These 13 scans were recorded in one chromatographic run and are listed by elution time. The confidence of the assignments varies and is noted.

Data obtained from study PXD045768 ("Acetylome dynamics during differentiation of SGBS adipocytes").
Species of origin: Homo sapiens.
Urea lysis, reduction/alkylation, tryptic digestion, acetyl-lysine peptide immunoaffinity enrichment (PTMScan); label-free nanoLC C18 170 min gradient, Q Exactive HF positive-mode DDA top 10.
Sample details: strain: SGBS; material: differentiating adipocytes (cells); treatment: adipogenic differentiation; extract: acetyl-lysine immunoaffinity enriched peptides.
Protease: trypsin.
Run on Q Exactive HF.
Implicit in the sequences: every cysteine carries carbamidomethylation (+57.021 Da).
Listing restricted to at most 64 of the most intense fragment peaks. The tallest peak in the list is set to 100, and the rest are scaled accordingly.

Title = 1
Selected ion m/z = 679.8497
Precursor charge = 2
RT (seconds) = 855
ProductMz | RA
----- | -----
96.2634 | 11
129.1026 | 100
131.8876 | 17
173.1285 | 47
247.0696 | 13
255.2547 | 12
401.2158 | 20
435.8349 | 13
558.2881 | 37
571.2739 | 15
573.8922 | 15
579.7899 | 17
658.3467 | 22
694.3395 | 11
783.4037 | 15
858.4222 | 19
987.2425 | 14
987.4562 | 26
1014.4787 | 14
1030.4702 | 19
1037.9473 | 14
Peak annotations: 401.2158 y3 +PER, 658.3467 y5 +EK, 858.4222 y7 +EA, 987.4562 y8 +E, 173.1285 a2
Best match: TVK[Acetyl]EEAEKPER selected as M+1
ID confidence: 25%
Alternative assignments: [Acetyl]-TVKEEAEKPER selected as M+1, probability 10%
These differ only in where the modification sits.

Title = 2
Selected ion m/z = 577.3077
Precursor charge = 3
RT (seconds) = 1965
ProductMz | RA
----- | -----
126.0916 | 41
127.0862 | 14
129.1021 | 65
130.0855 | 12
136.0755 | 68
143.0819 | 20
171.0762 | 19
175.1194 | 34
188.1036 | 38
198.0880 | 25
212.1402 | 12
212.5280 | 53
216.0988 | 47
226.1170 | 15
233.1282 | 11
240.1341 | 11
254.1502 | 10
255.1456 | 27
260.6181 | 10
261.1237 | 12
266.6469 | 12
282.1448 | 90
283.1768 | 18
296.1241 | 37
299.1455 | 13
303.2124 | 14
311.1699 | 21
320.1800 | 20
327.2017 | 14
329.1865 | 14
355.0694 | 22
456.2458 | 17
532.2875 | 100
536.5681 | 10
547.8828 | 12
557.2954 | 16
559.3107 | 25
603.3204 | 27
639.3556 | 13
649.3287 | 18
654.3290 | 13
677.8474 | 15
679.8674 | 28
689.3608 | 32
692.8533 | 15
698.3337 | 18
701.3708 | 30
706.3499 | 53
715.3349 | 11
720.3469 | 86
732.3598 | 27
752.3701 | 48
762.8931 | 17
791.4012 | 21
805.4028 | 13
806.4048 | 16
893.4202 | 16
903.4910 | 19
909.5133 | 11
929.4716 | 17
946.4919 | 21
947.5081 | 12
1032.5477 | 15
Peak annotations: 175.1194 y1 +R, 303.2124 y2 +K, 689.3608 y5 +EQE, 903.4910 y7 +TI, 1032.5477 y8 +E, 216.0988 b2 +NT, 329.1865 b3 +L, 649.3287 b11^2, 198.0880 b2-H2O, 311.1699 b3-H2O, 188.1036 a2, 126.0916 imm(K(ac)-NH3)
Best match: NTLPTK[Acetyl]ETIEQEKR selected as M+1
ID confidence: 99%
Alternative assignments: nothing close
Molecular formula: C73H125N21O27
Share of listed intensity explained: 20%

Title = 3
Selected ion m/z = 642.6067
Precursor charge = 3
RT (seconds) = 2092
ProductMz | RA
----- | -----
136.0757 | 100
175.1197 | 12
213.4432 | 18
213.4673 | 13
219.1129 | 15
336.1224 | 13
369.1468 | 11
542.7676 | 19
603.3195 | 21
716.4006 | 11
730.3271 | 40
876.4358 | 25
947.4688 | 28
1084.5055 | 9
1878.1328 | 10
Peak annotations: 175.1197 y1 +R, 603.3195 y6, 716.4006 y7 +I, 876.4358 y8 +C, 947.4688 y9 +A, 542.7676 y10^2 +H, 730.3271 y14^2, 336.1224 b3 +GDY, 136.0757 imm(Y)
Best match: GDYMGASCHACIGGTNVR
ID confidence: 90%
Alternative assignments: nothing close
Molecular formula: C76H120N26O27S3
Share of listed intensity explained: 78%

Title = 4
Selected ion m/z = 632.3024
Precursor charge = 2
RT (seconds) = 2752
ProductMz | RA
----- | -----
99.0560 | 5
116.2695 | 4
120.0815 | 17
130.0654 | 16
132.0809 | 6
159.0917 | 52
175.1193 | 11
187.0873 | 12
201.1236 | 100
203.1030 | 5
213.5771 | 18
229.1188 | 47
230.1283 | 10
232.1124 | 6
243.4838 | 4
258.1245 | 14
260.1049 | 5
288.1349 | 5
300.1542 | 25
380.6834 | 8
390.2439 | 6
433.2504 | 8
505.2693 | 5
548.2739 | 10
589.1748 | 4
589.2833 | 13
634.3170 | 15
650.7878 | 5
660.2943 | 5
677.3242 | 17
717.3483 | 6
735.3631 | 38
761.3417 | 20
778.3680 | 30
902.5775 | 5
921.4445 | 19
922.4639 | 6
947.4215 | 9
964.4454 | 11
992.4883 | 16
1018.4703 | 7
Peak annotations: 175.1193 y1 +R, 433.2504 y3 +SK[Carbamyl], 548.2739 y4 +D, 677.3242 y5 +E, 778.3680 y6 +T, 964.4454 y7 +W, 229.1188 b2 +DI, 300.1542 b3 +A, 660.2943 y5-NH3, 761.3417 y6-NH3, 380.6834 y6-H2O^2, 947.4215 y7-NH3, 1018.4703 y8-NH3, 201.1236 a2, 230.1283 AW-CO internal, 258.1245 AW internal, 288.1349 WT internal, 159.0917 imm(W)
Best match: DIAWTEDSK[Carbamyl]R
ID confidence: 85%
Alternative assignments: nothing close
Molecular formula: C53H82N16O20
Share of listed intensity explained: 62%

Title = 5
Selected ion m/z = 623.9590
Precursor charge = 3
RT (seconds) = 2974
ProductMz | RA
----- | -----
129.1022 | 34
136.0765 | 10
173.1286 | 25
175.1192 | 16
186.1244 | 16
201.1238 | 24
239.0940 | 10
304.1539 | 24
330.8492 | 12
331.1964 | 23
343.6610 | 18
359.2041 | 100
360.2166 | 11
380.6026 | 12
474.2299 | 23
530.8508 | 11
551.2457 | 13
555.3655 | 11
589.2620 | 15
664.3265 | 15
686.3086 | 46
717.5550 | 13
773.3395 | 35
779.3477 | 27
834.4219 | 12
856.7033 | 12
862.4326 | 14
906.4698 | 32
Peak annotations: 175.1192 y1 +R, 359.2041 y3 +PS, 474.2299 y4 +D, 589.2620 y5 +D, 686.3086 y6 +P, 343.6610 y6^2, 773.3395 y7 +S, 551.2457 b5, 664.3265 b6 +L, 779.3477 b7 +D, 186.1244 GK internal, 136.0765 imm(Y)
Best match: SGKYDLDFK[Acetyl]SPDDPSR selected as M+1
ID confidence: 99%
Alternative assignments: nothing close
Molecular formula: C81H121N21O30
Share of listed intensity explained: 54%

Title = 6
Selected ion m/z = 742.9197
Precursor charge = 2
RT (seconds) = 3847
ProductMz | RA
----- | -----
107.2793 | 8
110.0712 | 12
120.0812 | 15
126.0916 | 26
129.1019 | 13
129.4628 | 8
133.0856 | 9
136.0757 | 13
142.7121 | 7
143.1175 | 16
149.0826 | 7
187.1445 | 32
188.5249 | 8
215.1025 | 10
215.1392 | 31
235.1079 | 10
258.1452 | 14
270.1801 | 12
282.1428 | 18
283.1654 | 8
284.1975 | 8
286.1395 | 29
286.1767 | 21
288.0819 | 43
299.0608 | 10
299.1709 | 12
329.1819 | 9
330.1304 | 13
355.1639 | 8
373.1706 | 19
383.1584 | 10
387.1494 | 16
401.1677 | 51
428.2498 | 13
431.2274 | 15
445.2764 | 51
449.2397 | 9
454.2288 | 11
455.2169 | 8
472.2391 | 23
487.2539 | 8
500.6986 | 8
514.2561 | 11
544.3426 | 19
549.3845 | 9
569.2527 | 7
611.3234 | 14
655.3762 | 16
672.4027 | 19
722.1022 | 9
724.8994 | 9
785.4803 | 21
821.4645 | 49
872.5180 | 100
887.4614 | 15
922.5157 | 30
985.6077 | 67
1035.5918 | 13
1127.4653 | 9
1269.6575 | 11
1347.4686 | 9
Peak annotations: 445.2764 y3 +K[Acetyl]QK, 544.3426 y4 +V, 672.4027 y5 +Q, 785.4803 y6 +L, 872.5180 y7 +S, 985.6077 y8 +I, 215.1025 b2 +VD, 330.1304 b3 +D, 387.1494 b4 +G, 129.1019 y1-H2O, 258.1452 y2-NH3, 428.2498 y3-NH3, 655.3762 y5-NH3, 284.1975 GLI internal, 286.1395 DGL internal, 288.0819 DDG internal, 329.1819 SLQ internal, 401.1677 DDGL internal, 126.0916 imm(K(ac)-NH3), 143.1175 imm(K(ac))
Best match: VDDGLISLQVK[Acetyl]QK
ID confidence: 95%
Alternative assignments: nothing close
Molecular formula: C65H113N17O22
Share of listed intensity explained: 50%

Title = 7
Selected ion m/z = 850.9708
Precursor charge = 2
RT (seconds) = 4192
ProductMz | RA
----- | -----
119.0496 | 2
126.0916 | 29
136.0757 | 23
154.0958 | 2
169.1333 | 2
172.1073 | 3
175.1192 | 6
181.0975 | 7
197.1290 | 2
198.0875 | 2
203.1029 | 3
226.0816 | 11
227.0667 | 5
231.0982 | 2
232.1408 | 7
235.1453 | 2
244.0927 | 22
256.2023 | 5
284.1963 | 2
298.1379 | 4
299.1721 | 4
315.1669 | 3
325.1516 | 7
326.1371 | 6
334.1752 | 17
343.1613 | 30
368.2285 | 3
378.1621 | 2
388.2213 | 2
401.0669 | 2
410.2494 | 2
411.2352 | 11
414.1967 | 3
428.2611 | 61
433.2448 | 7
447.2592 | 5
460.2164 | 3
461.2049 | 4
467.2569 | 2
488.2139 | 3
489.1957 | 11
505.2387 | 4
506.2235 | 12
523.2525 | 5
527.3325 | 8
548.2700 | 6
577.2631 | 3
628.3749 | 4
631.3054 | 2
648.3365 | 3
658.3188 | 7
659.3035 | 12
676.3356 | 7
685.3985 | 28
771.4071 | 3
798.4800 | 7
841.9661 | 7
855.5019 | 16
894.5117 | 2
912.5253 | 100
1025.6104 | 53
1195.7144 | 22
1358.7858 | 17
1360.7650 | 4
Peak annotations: 175.1192 y1 +R, 232.1408 y2 +G, 428.2611 y4 +PV, 527.3325 y5 +V, 628.3749 y6 +T, 685.3985 y7 +G, 798.4800 y8 +I, 855.5019 y9 +G, 912.5253 y10 +G, 1025.6104 y11 +I, 1195.7144 y12 +K[Acetyl], 1358.7858 y13 +Y, 244.0927 b2 +QD, 343.1613 b3 +V, 506.2235 b4 +Y, 676.3356 b5 +K[Acetyl], 410.2494 y4-H2O, 411.2352 y4-NH3, 894.5117 y10-H2O, 226.0816 b2-H2O, 227.0667 b2-NH3, 325.1516 b3-H2O, 326.1371 b3-NH3, 488.2139 b4-H2O, 489.1957 b4-NH3, 658.3188 b5-H2O, 659.3035 b5-NH3, 771.4071 b6-H2O, 315.1669 a3, 648.3365 a5, 841.9661 prec-H2O^2, 169.1333 VP-CO internal, 197.1290 VP internal, 256.2023 K[Acetyl]I-CO internal, 284.1963 K[Acetyl]I internal, 334.1752 YK[Acetyl] internal, 433.2448 VYK[Acetyl] internal, 447.2592 YK[Acetyl]I internal, 548.2700 DVYK[Acetyl] internal, 126.0916 imm(K(ac)-NH3), 136.0757 imm(Y)
Best match: QDVYK[Acetyl]IGGIGTVPVGR
ID confidence: 99%
Alternative assignments: nothing close
Molecular formula: C76H125N21O23
Share of listed intensity explained: 89%

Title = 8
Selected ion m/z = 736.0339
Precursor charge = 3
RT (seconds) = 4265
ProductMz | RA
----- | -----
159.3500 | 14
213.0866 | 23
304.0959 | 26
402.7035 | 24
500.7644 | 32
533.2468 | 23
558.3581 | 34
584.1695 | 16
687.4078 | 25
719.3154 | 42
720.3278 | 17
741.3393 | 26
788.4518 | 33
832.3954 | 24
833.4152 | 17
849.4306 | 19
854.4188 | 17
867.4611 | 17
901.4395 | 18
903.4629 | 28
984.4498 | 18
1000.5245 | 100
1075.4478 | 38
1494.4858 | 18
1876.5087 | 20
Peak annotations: 558.3581 y4, 687.4078 y5 +E, 788.4518 y6 +T, 903.4629 y7 +D, 1000.5245 y8 +P, 500.7644 y8^2, 533.2468 b4, 719.3154 b6 +AD, 832.3954 b7 +I, 1075.4478 b9-H2O, 213.0866 PD internal, 741.3393 PDTEK[Acetyl]Q internal
Best match: FTFHADICTLPDTEK[Acetyl]QIK
ID confidence: 85%
Alternative assignments: nothing close
Molecular formula: C99H152N24O31S
Share of listed intensity explained: 64%

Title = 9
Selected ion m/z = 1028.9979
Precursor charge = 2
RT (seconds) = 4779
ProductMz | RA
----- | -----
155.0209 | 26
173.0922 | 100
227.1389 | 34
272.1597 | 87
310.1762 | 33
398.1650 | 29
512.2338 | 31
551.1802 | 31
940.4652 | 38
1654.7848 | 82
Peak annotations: 310.1762 y2 +YK, 512.2338 y4 +SD, 940.4652 y8, 1654.7848 y14, 173.0922 b2 +TA, 272.1597 b3 +V, 398.1650 PDGQ internal
Best match: TAVMPDGQFK[Acetyl]DISLSDYK
ID confidence: 90%
Alternative assignments: nothing close
Molecular formula: C91H141N21O31S
Share of listed intensity explained: 81%

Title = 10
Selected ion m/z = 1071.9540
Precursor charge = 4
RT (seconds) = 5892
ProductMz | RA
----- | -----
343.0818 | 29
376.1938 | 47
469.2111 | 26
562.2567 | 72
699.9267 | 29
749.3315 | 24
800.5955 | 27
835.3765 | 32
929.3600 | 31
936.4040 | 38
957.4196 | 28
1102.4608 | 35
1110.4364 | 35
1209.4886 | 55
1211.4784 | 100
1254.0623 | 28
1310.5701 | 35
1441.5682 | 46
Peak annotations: 376.1938 y4, 562.2567 y6 +GE, 835.3765 y8 +CL, 936.4040 y9 +T, 1211.4784 y11 +DC, 1310.5701 y12 +V, 1441.5682 y13 +M, 1102.4608 y19^2, 1110.4364 b10, 1209.4886 b11 +V, 929.3600 b9-H2O
Best match: CFDHAAGTSYVVGETWEK[Acetyl]PYQGWMMVDCTCLGEGSGR selected as M+1
ID confidence: 70%
Alternative assignments: CFDHAAGTSYVVGETWEK[Acetyl]PYQ[Deamidated]GWMMVDCTCLGEGSGR, probability 20%
The extra dalton could be deamidation or an isotope peak.

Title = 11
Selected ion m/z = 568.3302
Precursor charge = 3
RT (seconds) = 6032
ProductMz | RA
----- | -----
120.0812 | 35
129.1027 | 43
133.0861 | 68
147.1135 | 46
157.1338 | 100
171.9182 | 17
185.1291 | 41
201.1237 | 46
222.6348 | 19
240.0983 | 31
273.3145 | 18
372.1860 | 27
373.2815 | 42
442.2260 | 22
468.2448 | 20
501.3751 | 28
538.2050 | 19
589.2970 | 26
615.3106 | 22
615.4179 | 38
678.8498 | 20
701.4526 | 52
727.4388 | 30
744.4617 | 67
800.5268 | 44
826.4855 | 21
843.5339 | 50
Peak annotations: 147.1135 y1 +K, 373.2815 y3 +LI, 615.4179 y5 +AK[Carbamyl], 744.4617 y6 +E, 843.5339 y7 +V, 185.1291 b2 +AL, 442.2260 b4 +EQ, 589.2970 b5 +F, 129.1027 y1-H2O, 727.4388 y6-NH3, 157.1338 a2, 201.1237 TV internal, 372.1860 EAK[Carbamyl] internal, 120.0812 imm(F)
Best match: ALEQFATVVEAK[Carbamyl]LIK
ID confidence: 90%
Alternative assignments: nothing close
Molecular formula: C78H131N19O23
Share of listed intensity explained: 62%

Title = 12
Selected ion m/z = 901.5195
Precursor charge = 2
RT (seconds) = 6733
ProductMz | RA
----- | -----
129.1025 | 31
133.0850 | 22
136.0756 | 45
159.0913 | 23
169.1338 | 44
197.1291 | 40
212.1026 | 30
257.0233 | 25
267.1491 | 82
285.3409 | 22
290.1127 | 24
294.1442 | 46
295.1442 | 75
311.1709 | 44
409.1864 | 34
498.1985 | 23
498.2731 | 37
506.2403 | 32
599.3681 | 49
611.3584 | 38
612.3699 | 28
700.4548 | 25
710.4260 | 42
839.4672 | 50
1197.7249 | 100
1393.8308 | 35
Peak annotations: 700.4548 y6, 1197.7249 y10, 599.3681 y10^2, 1393.8308 y12 +PV, 295.1442 b2 +FF, 409.1864 b3 +N, 506.2403 b4 +P, 129.1025 y1-H2O, 267.1491 a2, 169.1338 PV-CO internal, 197.1291 PV internal, 212.1026 NP internal, 311.1709 NPV internal, 498.2731 PVMK[Acetyl] internal, 611.3584 PVMK[Acetyl]L internal, 710.4260 PVMK[Acetyl]LV internal
Best match: FFNPVPVMK[Acetyl]LVEVIK
ID confidence: 75%
Alternative assignments: nothing close

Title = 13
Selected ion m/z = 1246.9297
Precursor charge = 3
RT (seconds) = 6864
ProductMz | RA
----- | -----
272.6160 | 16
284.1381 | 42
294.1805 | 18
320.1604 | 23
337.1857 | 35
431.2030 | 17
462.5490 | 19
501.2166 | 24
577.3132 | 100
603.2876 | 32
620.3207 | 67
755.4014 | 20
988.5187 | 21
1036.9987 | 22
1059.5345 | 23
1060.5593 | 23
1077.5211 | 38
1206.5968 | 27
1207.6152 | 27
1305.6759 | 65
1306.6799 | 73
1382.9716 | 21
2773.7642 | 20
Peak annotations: 294.1805 y2 +FK, 577.3132 y4 +PW, 1077.5211 y9
Best match: K[Acetyl]IGYNPDTVAFVPISGWNGDNMLEPSANMPWFK selected as M+1
ID confidence: 35%
Alternative assignments: K[Acetyl]IGYNPDTVAFVPISGWN[Deamidated]GDNMLEPSANMPWFK, probability 20%
The extra dalton could be deamidation or an isotope peak.